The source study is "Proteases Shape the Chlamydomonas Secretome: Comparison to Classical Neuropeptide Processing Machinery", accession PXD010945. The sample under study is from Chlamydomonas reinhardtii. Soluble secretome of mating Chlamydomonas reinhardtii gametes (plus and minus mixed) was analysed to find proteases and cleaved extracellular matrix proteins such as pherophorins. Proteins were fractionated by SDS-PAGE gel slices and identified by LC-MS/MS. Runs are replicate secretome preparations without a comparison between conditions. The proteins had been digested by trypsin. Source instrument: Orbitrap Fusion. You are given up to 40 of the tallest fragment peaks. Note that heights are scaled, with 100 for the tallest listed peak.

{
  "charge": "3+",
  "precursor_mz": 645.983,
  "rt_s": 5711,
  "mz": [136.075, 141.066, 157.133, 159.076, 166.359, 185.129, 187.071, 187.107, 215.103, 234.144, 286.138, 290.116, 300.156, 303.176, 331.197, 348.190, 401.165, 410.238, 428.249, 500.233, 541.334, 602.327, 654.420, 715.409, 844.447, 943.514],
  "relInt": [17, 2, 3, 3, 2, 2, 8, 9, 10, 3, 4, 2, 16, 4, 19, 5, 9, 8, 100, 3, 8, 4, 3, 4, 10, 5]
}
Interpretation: ADVDVAAM(+15.99)YSNELLPPSK
ID confidence: confident, 99%
PTMs: oxidation on M8
Chemical formula: C84H134N20O30S
Calculated monoisotopic mass: 1934.9295 Da
Intensity explained: 79%
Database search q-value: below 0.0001
Protein: Thiamine pyrimidine synthase (CHLRE_07g332450v5, A8IGU4)
Residues: 336-353
Organism: Chlamydomonas reinhardtii
Observed mass: 1934.927 Da
Labelled peaks: imm. Y 136.075; a2 159.076; b2 187.071; internal DV-CO 187.107; internal DV 215.103; y2 234.144; b3 286.138; internal AAM(+15.99) 290.116; y3 331.197; b4 401.165; y4-H2O 410.238; y4 428.249; b5 500.233; y5 541.334; y6 654.420